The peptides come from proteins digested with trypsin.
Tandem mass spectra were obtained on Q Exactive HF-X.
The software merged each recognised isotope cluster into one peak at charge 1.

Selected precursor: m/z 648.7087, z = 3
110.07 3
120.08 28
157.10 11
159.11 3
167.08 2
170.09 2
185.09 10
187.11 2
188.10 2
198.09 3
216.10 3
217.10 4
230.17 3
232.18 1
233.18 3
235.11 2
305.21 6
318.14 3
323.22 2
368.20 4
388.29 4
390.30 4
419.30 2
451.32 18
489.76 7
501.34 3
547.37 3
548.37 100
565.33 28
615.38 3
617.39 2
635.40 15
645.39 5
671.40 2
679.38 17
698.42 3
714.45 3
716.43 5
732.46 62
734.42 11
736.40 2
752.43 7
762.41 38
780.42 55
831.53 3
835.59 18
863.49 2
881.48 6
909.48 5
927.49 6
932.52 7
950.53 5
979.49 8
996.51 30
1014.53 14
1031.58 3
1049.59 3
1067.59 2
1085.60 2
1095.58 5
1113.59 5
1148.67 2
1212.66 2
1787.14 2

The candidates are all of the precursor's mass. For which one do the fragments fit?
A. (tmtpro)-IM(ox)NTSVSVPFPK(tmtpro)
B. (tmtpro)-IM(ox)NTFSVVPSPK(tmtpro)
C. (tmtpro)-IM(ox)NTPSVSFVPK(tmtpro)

Option: B; peptide: (tmtpro)-IM(ox)NTFSVVPSPK(tmtpro). A count of matched b and y ions gives 5 for A, 12 for B and 5 for C.

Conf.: 99%
Annotation: Imm-F = 120.08, internal PS-CO = 157.10, internal SV-CO = 159.11, internal PS-H2O = 167.08, internal PS = 185.09, internal SV = 187.11, internal NT-CO = 188.10, internal NT-H2O = 198.09, internal NT = 216.10, internal FS-H2O = 217.10, internal FS = 235.11, intact tag = 305.21, a1 = 390.30, y1 = 451.32, b2-CH4SO = 501.34, y2 = 548.37, b2 = 565.33, b3-CH4SO = 615.38, y3-H2O = 617.39, y3 = 635.40, b3 = 679.38, y4-H2O = 714.45, b4-CH4SO = 716.43, y4 = 732.46, a4 = 752.43, b4-H2O = 762.41, b4 = 780.42, y5 = 831.53, b5-CH4SO = 863.49, b5-H2O = 909.48, b5 = 927.49, b6-CH4SO = 950.53, b6-H2O = 996.51, b6 = 1014.53, b7-CH4SO = 1049.59, a7 = 1085.60, b7-H2O = 1095.58, b7 = 1113.59, b8-CH4SO = 1148.67, b8 = 1212.66